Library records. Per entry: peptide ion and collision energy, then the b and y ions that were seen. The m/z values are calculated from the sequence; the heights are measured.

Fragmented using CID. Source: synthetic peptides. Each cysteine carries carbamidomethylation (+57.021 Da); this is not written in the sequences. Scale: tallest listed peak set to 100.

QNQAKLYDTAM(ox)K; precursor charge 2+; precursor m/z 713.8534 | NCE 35
294.1482	12	y2
372.6653	12	y6 2+
442.2045	12	b4
466.2330	100	y4
567.2829	38	b10 2+
581.2599	25	y5
640.8006	50	b11 2+
649.8241	88	y11 2+
683.3835	50	b6
744.3232	38	y6
846.4468	25	b7
857.4073	50	y7
961.4738	50	b8
985.5023	25	y8
1056.5394	12	y9

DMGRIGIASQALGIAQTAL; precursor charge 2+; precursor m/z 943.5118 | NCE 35
304.1867	2	y3
432.2453	9	y4
460.1973	11	b4
503.2824	19	y5
515.2609	1	b10 2+
550.7795	1	b11 2+
573.2814	13	b5
616.3665	5	y6
630.3028	7	b6
635.8323	5	b13 2+
673.3879	20	y7
692.3743	11	b14 2+
727.8928	9	b15 2+
743.3868	34	b7
786.4720	27	y8
791.9221	22	b16 2+
814.4240	32	b8
820.4781	26	y17 2+
842.4460	61	b17 2+
857.5091	14	y9
877.9645	100	b18 2+
885.9984	12	y18 2+
901.4560	13	b9
985.5677	8	y10
1029.5146	26	b10
1072.5997	15	y11
1100.5518	27	b11
1143.6368	14	y12
1213.6357	68	b12
1256.7208	5	y13
1270.6572	11	b13
1313.7423	9	y14
1383.7413	85	b14
1426.8264	7	y15
1454.7784	26	b15
1582.9275	7	y16

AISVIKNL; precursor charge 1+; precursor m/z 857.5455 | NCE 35
246.1448	1	y2
272.1605	3	b3
371.2289	52	b4
374.2398	39	y3
484.3130	56	b5
487.3239	31	y4
586.3923	11	y5
612.4079	19	b6
673.4243	31	y6
726.4509	100	b7
786.5084	2	y7

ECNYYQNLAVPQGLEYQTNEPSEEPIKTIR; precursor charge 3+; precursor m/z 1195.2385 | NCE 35
585.3299	1	y10 2+
727.4825	1	y6
902.9574	2	y15 2+
967.4787	2	y16 2+
1052.5315	5	y18 2+
1085.4357	2	b8
1156.4728	4	b9
1165.0872	100	y20 2+
1169.6525	2	y10
1214.6213	12	y21 2+
1250.1399	17	y22 2+
1255.5413	7	b10
1306.6820	4	y23 2+
1363.7034	6	y24 2+
1427.7327	5	y25 2+
1590.7960	1	y27 2+
1647.8175	1	y28 2+
1648.7562	1	b28 2+

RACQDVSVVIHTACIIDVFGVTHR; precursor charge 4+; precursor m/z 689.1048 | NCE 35
239.4661	1	y6 3+
256.6506	2	y4 2+
258.6210	1	b4 2+
285.1613	3	y5 2+
310.8312	1	y8 3+
312.1779	4	y2
316.1345	2	b5 2+
358.6956	14	y6 2+
365.6687	2	b6 2+
386.2206	1	y10 3+
388.1761	2	b3
408.2298	5	y7 2+
409.1847	5	b7 2+
413.2256	14	y3
422.5522	2	b11 3+
439.5642	2	y11 3+
456.2347	3	b12 3+
458.7189	5	b8 2+
463.2432	2	y12 3+
465.7432	5	y8 2+
496.9258	4	y13 3+
508.2531	8	b9 2+
512.2939	12	y4
516.2347	4	b4
522.2853	4	y9 2+
533.2573	6	b14 3+
542.6121	10	y14 3+
564.7952	3	b10 2+
569.3154	60	y5
570.9520	6	b15 3+
578.8273	3	y10 2+
580.3068	7	y15 3+
608.6467	3	b16 3+
613.3296	9	y16 3+
631.2617	15	b5
633.3246	22	b11 2+
646.3524	5	y17 3+
646.9890	8	b17 3+
658.8427	8	y11 2+
675.3630	20	y18 3+
680.0118	19	b18 3+
708.3859	3	y19 3+
716.3839	53	y6
719.3670	17	b13 2+
730.3301	5	b6
744.8850	15	y13 2+
748.0417	7	b20 3+
781.0646	3	b21 3+
789.4144	4	y21 3+
799.3823	50	b14 2+
813.4145	34	y14 2+
814.7471	16	b22 3+
815.4523	18	y7
817.3621	8	b7
842.7579	12	y22 3+
855.9244	69	b15 2+
860.4334	8	b23 3+
866.4370	5	y23 3+
869.9565	27	y15 2+
912.4664	28	b16 2+
916.4305	14	b8
919.4907	21	y16 2+
930.4792	25	y8
969.0249	3	y17 2+
969.9799	100	b17 2+
1012.5410	7	y18 2+
1015.4990	8	b9
1019.5140	37	b18 2+
1043.5632	5	y9
1062.0752	1	y19 2+
1093.0482	4	b19 2+
1121.5590	7	b20 2+
1128.5830	9	b10
1156.6473	1	y10
1221.6171	2	b22 2+

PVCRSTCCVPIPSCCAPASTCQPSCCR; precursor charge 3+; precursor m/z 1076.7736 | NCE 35
495.1802	1	y3
511.2043	2	b8 2+
560.7385	2	b9 2+
609.2648	6	b10 2+
662.2656	8	y11 2+
665.8069	5	b11 2+
679.2650	21	y5
701.3399	1	b6
807.3236	4	y6
837.8646	1	b14 2+
857.8148	3	y14 2+
861.3705	1	b7
917.8799	1	b15 2+
949.8572	100	y16 2+
953.3985	12	b16 2+
967.3542	6	y7
1001.9249	1	b17 2+
1021.4012	2	b8
1037.4434	7	b18 2+
1054.9255	38	y18 2+
1068.4020	5	y8
1104.4598	2	y19 2+
1120.4696	27	b9
1131.4833	2	b20 2+
1155.4340	8	y9
1184.4751	1	y20 2+
1211.4985	3	b21 2+
1226.4711	2	y10
1275.5278	15	b22 2+
1323.5238	23	y11
1324.0542	10	b23 2+
1330.6064	55	b11
1394.5609	3	y12
1447.5856	2	b25 2+
1514.6913	2	b13
1527.6010	1	b26 2+
1554.5917	2	y13
1801.6543	1	y15
1898.7070	8	y16
1905.7897	3	b16

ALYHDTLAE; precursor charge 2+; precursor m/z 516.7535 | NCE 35
148.0604	7	y1
185.1284	4	b2
219.0975	30	y2
332.1816	4	y3
351.1663	2	b6 2+
407.7083	5	b7 2+
424.6929	5	y7 2+
433.2293	4	y4
443.2269	25	b8 2+
481.2349	9	y8 2+
485.2507	6	b4
548.2562	1	y5
600.2776	5	b5
685.3151	3	y6
701.3253	19	b6
814.4094	56	b7
848.3785	8	y7
885.4465	100	b8

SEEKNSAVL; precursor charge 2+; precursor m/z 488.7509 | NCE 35
217.0819	11	b2
231.1703	13	y2
346.1245	3	b3
373.6694	10	b7 2+
423.2036	100	b8 2+
445.2349	2	y8 2+
474.2195	3	b4
503.2824	1	y5
588.2624	1	b5
631.3774	4	y6
675.2944	2	b6
746.3315	49	b7
760.4199	21	y7
845.4000	56	b8

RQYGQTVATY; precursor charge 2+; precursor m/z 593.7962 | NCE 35
182.0812	8	y1
283.1288	30	y2
285.1670	2	b2
354.1660	20	y3
417.2169	4	b7 2+
448.2303	5	b3
453.2344	13	y4
503.2592	100	b9 2+
505.2518	1	b4
554.2820	7	y5
633.3104	10	b5
734.3580	10	b6
739.3621	2	y7
833.4265	60	b7
902.4254	2	y8
904.4636	53	b8
1005.5112	15	b9

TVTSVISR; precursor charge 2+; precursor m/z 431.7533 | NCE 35
201.1234	31	b2
262.1510	4	y2
302.1711	5	b3
331.6952	5	y6 2+
375.2350	16	y3
389.2031	1	b4
474.3035	4	y4
488.2715	6	b5
561.3355	9	y5
601.3555	2	b6
662.3832	100	y6

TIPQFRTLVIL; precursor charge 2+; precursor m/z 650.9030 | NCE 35
245.1860	3	y2
479.2794	3	b8 2+
528.8137	9	b9 2+
543.8372	100	y9 2+
585.3557	15	b10 2+
600.3792	1	y10 2+
743.4199	1	b6
957.5516	3	b8
1056.6200	10	b9
1086.6670	9	y9

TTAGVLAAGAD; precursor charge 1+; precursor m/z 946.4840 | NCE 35
333.1405	1	y4
404.1776	4	y5
430.2296	2	b5
517.2617	13	y6
543.3137	14	b6
614.3508	23	b7
616.3301	2	y7
673.3515	7	y8
685.3879	36	b8
742.4094	31	b9
744.3887	10	y9
813.4465	100	b10
845.4363	2	y10

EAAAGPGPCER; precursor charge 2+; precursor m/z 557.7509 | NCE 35
175.1190	3	y1
201.0870	5	b2
272.1241	11	b3
304.1616	3	y2
309.6368	1	y5 2+
343.1612	9	b4
358.1632	34	y6 2+
386.6740	36	y7 2+
400.1827	12	b5
422.1925	18	y8 2+
457.7111	33	y9 2+
464.1922	2	y3
493.2296	4	y10 2+
497.2354	1	b6
561.2449	1	y4
618.2664	8	y5
715.3192	91	y6
772.3406	100	y7
811.3403	1	b9
843.3777	23	y8
914.4149	7	y9
940.3829	3	b10

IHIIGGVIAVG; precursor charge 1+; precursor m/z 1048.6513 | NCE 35
364.2343	1	b3
477.3184	1	b4
591.3613	1	b6
685.4243	1	y8
690.4297	20	b7
803.5138	26	b8
874.5509	36	b9
973.6193	100	b10